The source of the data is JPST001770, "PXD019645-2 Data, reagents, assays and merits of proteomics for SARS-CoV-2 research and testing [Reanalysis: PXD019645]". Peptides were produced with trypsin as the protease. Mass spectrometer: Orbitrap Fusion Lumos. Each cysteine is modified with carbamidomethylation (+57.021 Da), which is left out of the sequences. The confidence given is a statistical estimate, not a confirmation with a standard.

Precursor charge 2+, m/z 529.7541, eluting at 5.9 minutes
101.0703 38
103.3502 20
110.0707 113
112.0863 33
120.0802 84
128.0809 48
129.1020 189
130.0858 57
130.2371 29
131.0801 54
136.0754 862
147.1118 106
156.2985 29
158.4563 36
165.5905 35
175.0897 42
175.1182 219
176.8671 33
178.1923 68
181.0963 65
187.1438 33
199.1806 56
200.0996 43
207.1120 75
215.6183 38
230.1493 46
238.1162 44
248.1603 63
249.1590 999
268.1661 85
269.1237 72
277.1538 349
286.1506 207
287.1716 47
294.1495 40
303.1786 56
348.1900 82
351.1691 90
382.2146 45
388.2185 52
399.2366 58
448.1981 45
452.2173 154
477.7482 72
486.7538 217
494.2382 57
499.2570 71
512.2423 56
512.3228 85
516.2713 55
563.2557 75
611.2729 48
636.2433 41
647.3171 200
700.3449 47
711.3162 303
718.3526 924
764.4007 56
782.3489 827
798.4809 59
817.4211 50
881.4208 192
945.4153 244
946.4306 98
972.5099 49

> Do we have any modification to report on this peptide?
Yes, it is modified: oxidation on M8.

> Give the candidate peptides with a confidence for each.
LYAMQTGM[+15.9949]K
Confidence: very strong

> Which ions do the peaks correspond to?
ion	m/z
y1	147.1118
y2	294.1495
y3	351.1691
y4	452.2173
y6	711.3162
y7	782.3489
y8	945.4153
b2	277.1538
b3	348.1900
y1-H2O	129.1020
y1-NH3	130.0858
y2-CH4SO	230.1493
y3-CH4SO	287.1716
y4-CH4SO	388.2185
y6-CH4SO	647.3171
y7-CH4SO	718.3526
y8-CH4SO	881.4208
a2	249.1590
Imm-Q	101.0703
Imm-Y	136.0754

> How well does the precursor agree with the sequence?
Taking 529.7541 as the calculated m/z, the error equals 0.0 ppm.